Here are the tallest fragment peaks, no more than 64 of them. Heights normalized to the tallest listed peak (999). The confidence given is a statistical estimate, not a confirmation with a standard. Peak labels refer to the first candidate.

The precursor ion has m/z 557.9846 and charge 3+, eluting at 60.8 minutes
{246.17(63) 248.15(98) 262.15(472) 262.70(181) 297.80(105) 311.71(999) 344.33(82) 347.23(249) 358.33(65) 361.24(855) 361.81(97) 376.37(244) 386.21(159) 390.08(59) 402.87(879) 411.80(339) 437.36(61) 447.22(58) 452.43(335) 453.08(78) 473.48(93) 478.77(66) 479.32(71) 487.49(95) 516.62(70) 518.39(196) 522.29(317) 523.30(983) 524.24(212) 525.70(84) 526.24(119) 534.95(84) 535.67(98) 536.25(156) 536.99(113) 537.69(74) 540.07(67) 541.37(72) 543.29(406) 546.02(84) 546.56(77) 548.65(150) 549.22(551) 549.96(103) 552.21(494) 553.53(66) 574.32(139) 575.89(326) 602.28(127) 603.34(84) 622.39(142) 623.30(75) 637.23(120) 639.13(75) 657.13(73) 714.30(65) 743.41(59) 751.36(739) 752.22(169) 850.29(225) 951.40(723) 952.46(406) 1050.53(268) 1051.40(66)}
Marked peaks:
246.17	y2
522.29	y4
637.23	y5
751.36	y6
376.37	y6^2
850.29	y7
951.40	y8
1050.53	y9
526.24	y9^2
386.21	b2
523.30	b3
622.39	b4
311.71	b4^2
361.24	b5^2
411.80	b6^2
518.39	b8^2
402.87	b6-H2O^2
452.43	b7-H2O^2
358.33	a2
262.15	b3^2 or y4^2
552.21	precursor-H2O^3
524.24	b3 M+1
623.30	b4 M+1
752.22	y6 M+1
952.46	y8 M+1
1051.40	y9 M+1
Match: [+229.1629]-GVHVVTVNDYLAR, almost certain
PTMs: a TMT 6/10/11-plex tag on the N-terminus
Explained intensity: 68%
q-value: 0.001
Measured neutral mass: 1670.932 Da
Residues the ladder does not order: G1-V2, Y10-L11, A12-R13

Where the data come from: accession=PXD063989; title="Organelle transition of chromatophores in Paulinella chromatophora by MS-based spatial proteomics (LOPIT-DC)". Sample species: Paulinella chromatophora. Recorded for this sample: material: cells; channels: 10 differential centrifugation fractions plus whole cell lysate. Proteins were cut into peptides with trypsin. The peptide ions were fragmented by CID; the mass spectrometer was Orbitrap Fusion Lumos. The fragment scans are low resolution (about ±0.5 m/z).